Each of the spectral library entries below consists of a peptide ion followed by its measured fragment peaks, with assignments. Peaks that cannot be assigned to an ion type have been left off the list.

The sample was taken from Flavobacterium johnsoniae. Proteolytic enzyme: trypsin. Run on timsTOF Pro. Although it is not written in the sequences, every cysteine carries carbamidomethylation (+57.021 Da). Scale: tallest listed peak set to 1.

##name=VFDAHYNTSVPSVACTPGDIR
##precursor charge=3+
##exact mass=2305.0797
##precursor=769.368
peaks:
(509.227, 0.083) (b9-H2O++)
(509.718, 0.074) (b9-NH3++)
(540.276, 0.049) (y5-NH3)
(557.307, 0.080) (y5)
(558.765, 0.059) (b10-H2O++)
(577.782, 0.052) (y11-H2O++)
(578.276, 0.068) (y11-NH3++)
(607.786, 0.028) (b11-NH3++)
(651.301, 0.043) (b12-NH3++)
(658.363, 0.082) (y6)
(700.337, 0.072) (b13-H2O++)
(700.836, 0.215) (b13-NH3++)
(733.334, 0.105) (b6)
(736.350, 0.050) (b14-NH3++)
(763.370, 0.104) (p-H2O+++)
(818.391, 0.094) (y7)
(847.364, 0.041) (b7)
(872.396, 0.020) (y8-NH3)
(915.415, 0.021) (b17-NH3++)
(988.491, 0.019) (y9)
(1009.955, 0.056) (b19++)
(1017.445, 0.044) (b9-H2O)
(1035.453, 0.060) (b9)
(1116.501, 0.120) (b10-H2O)
(1134.529, 0.095) (b10)
(1172.575, 1.000) (y11)
//
Confidence: 99%

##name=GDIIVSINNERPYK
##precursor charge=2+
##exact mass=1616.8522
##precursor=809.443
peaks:
(286.138, 0.056) (b3)
(399.229, 0.062) (b4)
(407.235, 0.015) (y3)
(563.326, 0.057) (y4)
(666.858, 0.040) (y11++)
(692.377, 0.022) (y5)
(800.426, 0.011) (p-H2O++)
(800.922, 0.061) (p-NH3++)
(903.433, 0.016) (y7-NH3)
(1033.544, 0.031) (y8)
(1038.506, 0.011) (b10-NH3)
(1120.564, 0.122) (y9)
(1219.642, 0.132) (y10)
(1445.814, 0.124) (y12)
(1617.861, 1.000) (p)
//
Confidence: 90%

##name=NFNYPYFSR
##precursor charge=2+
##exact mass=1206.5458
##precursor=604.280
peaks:
(234.121, 0.058) (a2)
(244.105, 0.038) (b2-H2O)
(358.152, 0.031) (b3-H2O)
(376.159, 0.133) (b3)
(511.229, 0.044) (a4)
(539.231, 0.077) (b4)
(572.283, 0.207) (y4)
(669.337, 1.000) (y5)
(832.403, 0.477) (y6)
(929.414, 0.243) (y7-NH3)
(946.442, 0.689) (y7)
//
Confidence: 99%